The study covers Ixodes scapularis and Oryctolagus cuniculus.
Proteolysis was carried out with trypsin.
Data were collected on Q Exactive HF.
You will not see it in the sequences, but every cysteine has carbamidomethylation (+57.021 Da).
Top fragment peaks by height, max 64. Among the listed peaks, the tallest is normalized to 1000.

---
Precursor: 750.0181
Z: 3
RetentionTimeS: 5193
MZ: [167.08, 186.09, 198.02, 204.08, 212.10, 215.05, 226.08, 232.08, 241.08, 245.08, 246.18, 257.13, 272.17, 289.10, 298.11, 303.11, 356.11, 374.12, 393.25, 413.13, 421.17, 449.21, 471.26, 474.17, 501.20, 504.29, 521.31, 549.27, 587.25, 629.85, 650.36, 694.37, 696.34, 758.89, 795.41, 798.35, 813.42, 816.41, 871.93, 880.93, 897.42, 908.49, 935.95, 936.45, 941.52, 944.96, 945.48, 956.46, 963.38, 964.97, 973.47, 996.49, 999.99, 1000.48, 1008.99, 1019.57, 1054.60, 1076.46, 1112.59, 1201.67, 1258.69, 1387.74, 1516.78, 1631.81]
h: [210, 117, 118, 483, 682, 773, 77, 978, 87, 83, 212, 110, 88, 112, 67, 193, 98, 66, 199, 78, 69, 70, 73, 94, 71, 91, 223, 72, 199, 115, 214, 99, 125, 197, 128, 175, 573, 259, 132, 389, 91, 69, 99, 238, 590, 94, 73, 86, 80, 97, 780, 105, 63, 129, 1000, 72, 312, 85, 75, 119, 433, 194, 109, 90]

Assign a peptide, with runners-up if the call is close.
- ACAGQEDEEGFIKYEQFVK (very high)

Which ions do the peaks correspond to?
y2	246.18
y3	393.25
y4	521.31
y5	650.36
y6	813.42
y7	941.52
y7++	471.26
y8	1054.60
y9	1201.67
y10	1258.69
y10++	629.85
y11	1387.74
y11++	694.37
y12	1516.78
y12++	758.89
y13	1631.81
y13++	816.41
y14++	880.93
y15++	944.96
y16++	973.47
y17++	1008.99
b2	232.08
b3	303.11
y6-H2O	795.41
y14-H2O++	871.93
y15-H2O++	935.95
y15-NH3++	936.45
y17-H2O++	999.99
y17-NH3++	1000.48
a2	204.08
internal GQ	186.09
internal ED	245.08
internal AGQ	257.13
internal CAG	289.10
internal EDE-H2O	356.11
internal EDE	374.12
internal KYEQ	549.27